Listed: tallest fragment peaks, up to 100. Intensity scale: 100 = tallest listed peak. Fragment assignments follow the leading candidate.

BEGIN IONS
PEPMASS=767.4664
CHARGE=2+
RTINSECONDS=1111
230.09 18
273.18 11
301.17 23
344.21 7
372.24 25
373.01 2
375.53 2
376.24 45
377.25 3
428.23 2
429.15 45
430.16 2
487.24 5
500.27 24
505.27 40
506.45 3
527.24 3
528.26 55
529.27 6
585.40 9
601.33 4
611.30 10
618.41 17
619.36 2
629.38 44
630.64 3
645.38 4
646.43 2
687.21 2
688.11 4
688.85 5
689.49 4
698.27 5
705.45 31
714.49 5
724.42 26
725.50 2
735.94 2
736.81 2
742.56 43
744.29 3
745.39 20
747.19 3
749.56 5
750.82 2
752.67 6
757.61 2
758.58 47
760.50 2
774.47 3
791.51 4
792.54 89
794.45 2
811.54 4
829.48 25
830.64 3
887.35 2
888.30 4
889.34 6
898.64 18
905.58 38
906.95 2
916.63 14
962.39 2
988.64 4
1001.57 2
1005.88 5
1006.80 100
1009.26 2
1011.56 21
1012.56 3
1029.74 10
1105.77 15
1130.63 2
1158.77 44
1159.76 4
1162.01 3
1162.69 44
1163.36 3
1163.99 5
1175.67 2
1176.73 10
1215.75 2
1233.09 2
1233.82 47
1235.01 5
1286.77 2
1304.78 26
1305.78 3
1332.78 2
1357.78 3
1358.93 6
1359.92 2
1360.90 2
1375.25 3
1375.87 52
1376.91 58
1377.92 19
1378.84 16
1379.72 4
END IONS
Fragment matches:
- a1, 273.18
- b1, 301.17
- a2, 344.21
- b2, 372.24
- y1, 376.24
- y1 iso1, 377.25
- b3, 429.15
- b3 iso1, 430.16
- y2-H2O, 487.24
- a4, 500.27
- y2, 505.27
- y2 iso1, 506.45
- b4, 528.26
- b4 iso1, 529.27
- b5-H2O, 611.30
- y3, 618.41
- y3 iso1, 619.36
- b5, 629.38
- y4, 705.45
- a6, 714.49
- b6-H2O, 724.42
- b6-H2O iso1, 725.50
- b6, 742.56
- precursor-H2O++, 758.58
- y5-H2O, 774.47
- y5, 792.54
- b7-H2O, 811.54
- b7, 829.48
- b7 iso1, 830.64
- b8-H2O, 898.64
- y6, 905.58
- b8, 916.63
- y7-H2O, 988.64
- b9-H2O, 1011.56
- b9-H2O iso1, 1012.56
- b9, 1029.74
- y8, 1105.77
- b10, 1158.77
- b10 iso1, 1159.76
- y9, 1162.69
- y10-H2O, 1215.75
- y10, 1233.82
- y10 iso1, 1235.01
Shortlist:
  (+229.16)-AAGVTISSIEK(+229.16) (99%)
PTMs: a TMT 6/10/11-plex tag on the N-terminus and a TMT 6/10/11-plex tag on K11; From protein: Pyrroline-5-carboxylate reductase 1, mitochondrial (PYCR1, P32322); Protein's organism: Homo sapiens; Specificity: one end was not made by the enzyme; Stretches of unproven order: none

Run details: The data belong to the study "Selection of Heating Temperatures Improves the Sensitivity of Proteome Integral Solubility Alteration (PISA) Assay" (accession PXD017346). The sample is from Homo sapiens. Lysates reduced (TCEP), alkylated (iodoacetamide), SP3 on-bead Lys-C/trypsin digestion, TMT labelling, pooling, high-pH reversed-phase fractionation into 24 fractions; LC-MS/MS with FAIMS on Orbitrap Fusion. Sample details: material: cell line lysate. The proteins were cleaved with trypsin. Instrument: Orbitrap Fusion; fragmentation: CID. Expect fragment mass errors of up to 0.5 m/z.